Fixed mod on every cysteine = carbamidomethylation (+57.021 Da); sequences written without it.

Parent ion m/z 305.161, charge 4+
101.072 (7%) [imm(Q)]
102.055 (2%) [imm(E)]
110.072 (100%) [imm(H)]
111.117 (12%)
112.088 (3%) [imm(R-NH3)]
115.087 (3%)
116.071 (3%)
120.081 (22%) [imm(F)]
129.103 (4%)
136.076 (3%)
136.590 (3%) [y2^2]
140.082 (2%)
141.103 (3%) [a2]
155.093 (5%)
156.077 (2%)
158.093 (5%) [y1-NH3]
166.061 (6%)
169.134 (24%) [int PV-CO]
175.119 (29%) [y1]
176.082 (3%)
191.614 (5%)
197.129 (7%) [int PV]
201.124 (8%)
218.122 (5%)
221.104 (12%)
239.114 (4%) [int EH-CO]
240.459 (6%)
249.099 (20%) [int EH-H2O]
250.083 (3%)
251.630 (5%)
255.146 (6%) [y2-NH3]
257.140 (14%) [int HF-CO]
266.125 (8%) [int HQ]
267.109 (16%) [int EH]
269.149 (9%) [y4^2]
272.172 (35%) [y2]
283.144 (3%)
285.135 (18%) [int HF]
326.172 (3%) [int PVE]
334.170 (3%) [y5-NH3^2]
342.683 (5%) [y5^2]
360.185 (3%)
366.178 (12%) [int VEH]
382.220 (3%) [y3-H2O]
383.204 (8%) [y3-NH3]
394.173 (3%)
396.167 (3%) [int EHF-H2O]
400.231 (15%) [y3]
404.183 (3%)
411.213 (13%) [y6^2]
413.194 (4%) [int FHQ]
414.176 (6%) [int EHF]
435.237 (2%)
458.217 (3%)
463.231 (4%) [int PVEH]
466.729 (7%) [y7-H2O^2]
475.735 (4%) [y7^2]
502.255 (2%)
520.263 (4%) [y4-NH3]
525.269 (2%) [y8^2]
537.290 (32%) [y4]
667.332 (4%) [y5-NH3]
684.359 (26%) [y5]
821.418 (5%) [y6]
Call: APVEHFHQPR (prob. 99%)
Chemical formula: C55H80N18O14 | Intensity explained: 82% | Bond coverage: 8 of 9 | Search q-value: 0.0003 | Protein match: Alpha-2-macroglobulin (A2M, F6RI47) | Protein positions: 1194-1203 | Order not fixed by the main ion series: A1-P2

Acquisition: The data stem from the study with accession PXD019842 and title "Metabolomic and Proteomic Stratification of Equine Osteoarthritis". The sample was sourced from Equus caballus. Recorded for this sample: material: synovial fluid; extract: native (no depletion). Proteins were cut into peptides with trypsin. Acquisition was done on Q Exactive.